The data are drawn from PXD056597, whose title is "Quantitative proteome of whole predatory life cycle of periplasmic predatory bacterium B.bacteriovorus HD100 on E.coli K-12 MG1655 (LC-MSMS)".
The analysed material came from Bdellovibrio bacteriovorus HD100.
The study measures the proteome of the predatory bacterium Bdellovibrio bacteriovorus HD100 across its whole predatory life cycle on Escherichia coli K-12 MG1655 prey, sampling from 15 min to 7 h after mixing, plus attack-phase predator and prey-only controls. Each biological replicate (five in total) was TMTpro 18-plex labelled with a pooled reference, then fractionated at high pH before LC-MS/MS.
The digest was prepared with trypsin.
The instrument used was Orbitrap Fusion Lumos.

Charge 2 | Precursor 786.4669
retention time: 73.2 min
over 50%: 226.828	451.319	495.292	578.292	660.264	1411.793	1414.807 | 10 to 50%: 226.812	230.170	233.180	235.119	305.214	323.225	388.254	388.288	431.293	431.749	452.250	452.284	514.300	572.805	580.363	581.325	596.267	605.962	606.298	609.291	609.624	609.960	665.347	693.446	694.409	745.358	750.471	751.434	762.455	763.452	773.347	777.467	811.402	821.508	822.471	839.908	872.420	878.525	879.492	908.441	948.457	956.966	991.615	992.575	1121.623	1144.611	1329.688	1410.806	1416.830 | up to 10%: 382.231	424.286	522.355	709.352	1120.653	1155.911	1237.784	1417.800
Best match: (+304.21)-FELGAGIEK(+304.21) [99%]
PTMs: a TMTpro tag on the N-terminus and a TMTpro tag on K9; Share of listed intensity explained: 28%; Source protein: Elongation factor Ts (tsf, P61331); Protein positions: 284-292; Protein's organism: Bdellovibrio bacteriovorus; Order not fixed by the main ion series: none
Peak annotations: [(305.214, "tag ion"), (424.286, "a1"), (451.319, "y1"), (452.284, "b1"), (580.363, "y2"), (581.325, "b2"), (693.446, "y3"), (694.409, "b3"), (750.471, "y4"), (751.434, "b4"), (777.467, "precursor-H2O++"), (821.508, "y5"), (822.471, "b5"), (878.525, "y6"), (879.492, "b6"), (991.615, "y7"), (992.575, "b7"), (1120.653, "y8"), (1121.623, "b8")]